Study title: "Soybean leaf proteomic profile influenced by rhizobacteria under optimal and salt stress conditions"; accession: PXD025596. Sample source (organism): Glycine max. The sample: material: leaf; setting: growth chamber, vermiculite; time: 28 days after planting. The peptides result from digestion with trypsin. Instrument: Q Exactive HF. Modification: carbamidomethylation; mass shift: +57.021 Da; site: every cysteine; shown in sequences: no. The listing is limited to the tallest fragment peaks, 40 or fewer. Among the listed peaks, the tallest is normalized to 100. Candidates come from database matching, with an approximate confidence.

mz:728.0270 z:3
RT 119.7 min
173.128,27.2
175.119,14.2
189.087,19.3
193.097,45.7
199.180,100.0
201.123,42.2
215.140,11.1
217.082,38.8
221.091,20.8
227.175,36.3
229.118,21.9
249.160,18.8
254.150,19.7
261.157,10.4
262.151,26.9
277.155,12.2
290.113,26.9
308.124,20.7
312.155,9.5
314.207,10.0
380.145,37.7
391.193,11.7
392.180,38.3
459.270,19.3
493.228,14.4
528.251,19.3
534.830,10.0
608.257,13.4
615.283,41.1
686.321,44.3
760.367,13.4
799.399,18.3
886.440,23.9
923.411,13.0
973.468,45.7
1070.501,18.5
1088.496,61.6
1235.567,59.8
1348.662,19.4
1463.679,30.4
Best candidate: ILSEYLDLFDSSLASHESR, probability 0.99
Theoretical neutral mass: 2181.0590 Da; Precursor mass error: +0.1 ppm; Bond coverage: 14 of 18; Observed mass: 2181.059 Da; Order not fixed by the main ion series: E4-L6, D7-L8
Fragment assignments: 175.119 = y1, 262.151 = y2, 391.193 = y3, 528.251 = y4, 615.283 = y5, 686.321 = y6, 799.399 = y7, 886.440 = y8, 973.468 = y9, 1088.496 = y10, 1235.567 = y11, 1463.679 = y13, 227.175 = b2, 314.207 = b3, 199.180 = a2, 173.128 = int. LS-CO, 189.087 = int. SE-CO, 201.123 = int. LS, 217.082 = int. SE, 229.118 = int. LD, 249.160 = int. YL-CO, 261.157 = int. LF, 277.155 = int. YL, 380.145 = int. SEY, 392.180 = int. YLD, 493.228 = int. LSEY